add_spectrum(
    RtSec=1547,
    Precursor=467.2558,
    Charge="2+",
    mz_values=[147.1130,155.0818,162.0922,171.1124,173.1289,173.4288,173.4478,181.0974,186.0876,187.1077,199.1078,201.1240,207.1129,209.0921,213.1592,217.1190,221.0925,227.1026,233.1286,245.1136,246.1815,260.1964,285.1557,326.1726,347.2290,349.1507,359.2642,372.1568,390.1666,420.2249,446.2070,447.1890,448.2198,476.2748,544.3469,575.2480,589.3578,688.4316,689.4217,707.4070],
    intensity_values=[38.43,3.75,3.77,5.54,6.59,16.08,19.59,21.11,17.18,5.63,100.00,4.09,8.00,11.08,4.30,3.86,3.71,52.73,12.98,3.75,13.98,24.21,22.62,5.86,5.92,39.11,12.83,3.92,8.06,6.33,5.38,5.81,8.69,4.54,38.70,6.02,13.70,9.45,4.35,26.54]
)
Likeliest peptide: [+26.0157]-EAYGQVLK
Est. probability: 0.80
Other possibilities: something unlisted 0.20
Precursor neutral mass: 932.497 Da
Peak labels: 199.1078 -> a2 | 227.1026 -> b2 | 349.1507 -> int YGQ | 544.3469 -> y5 | 147.1130 -> y1 | 707.4070 -> y6 | 260.1964 -> y2 | 285.1557 -> int GQV | 186.0876 -> int GQ | 359.2642 -> y3 | 209.0921 -> b2-H2O | 448.2198 -> int YGQV | 390.1666 -> b3 | 575.2480 -> b5 | 447.1890 -> b4 | 213.1592 -> int VL | 372.1568 -> b3-H2O | 221.0925 -> int YG

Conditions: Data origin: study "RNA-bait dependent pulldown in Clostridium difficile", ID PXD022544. Species of origin: Clostridioides difficile 630. Experimental condition: strain: 630; material: cell lysate; extract: RNA-bait pull-down eluate (streptavidin beads). enzyme=trypsin. Mass spectrometer Orbitrap Fusion, fragmentation HCD.